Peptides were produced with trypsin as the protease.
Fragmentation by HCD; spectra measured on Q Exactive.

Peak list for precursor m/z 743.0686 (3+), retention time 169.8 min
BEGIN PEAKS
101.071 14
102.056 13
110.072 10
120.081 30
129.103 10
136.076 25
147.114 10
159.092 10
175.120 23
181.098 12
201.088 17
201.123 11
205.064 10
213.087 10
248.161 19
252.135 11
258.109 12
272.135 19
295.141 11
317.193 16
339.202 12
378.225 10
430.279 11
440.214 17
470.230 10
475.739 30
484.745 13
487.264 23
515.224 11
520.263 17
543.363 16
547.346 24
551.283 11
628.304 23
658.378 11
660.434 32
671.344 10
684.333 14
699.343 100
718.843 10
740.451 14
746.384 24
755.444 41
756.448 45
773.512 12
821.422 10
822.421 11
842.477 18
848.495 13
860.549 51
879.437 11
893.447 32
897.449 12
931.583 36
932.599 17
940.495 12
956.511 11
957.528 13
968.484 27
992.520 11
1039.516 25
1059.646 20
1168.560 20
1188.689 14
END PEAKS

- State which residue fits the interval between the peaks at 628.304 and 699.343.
  Gap: 71.039 | Match: alanine (A) | Residue mass: 71.037

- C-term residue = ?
  Lysine, symbol K.

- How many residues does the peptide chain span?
  Peptide length = 21 residues.

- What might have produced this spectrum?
  RN(deam)QDLAPTAAEQASILSLVTK
Confidence: 0.90
Close rivals: RNQ(deam)DLAPTAAEQASILSLVTK (0.05)
These differ only in where the modification sits.

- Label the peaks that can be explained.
  147.114 is y(1), 248.161 is y(2), 547.346 is y(5), 660.434 is y(6), 773.512 is y(7), 860.549 is y(8), 931.583 is y(9), 1059.646 is y(10), 1188.689 is y(11), 272.135 is b(2), 515.224 is b(4), 628.304 is b(5), 699.343 is b(6), 897.449 is b(8), 968.484 is b(9), 484.745 is b(9)^2, 1039.516 is b(10), 520.263 is b(10)^2, 1168.560 is b(11), 684.333 is b(13)^2, 129.103 is y(1)-18, 848.495 is y(17)-17^2, 879.437 is b(8)-18, 440.214 is b(8)-18^2, 475.739 is b(9)-18^2, 718.843 is b(14)-18^2, 201.088 is int(AE), 201.123 is int(SI), 258.109 is int(EQ), 101.071 is immonium Q, 102.056 is immonium E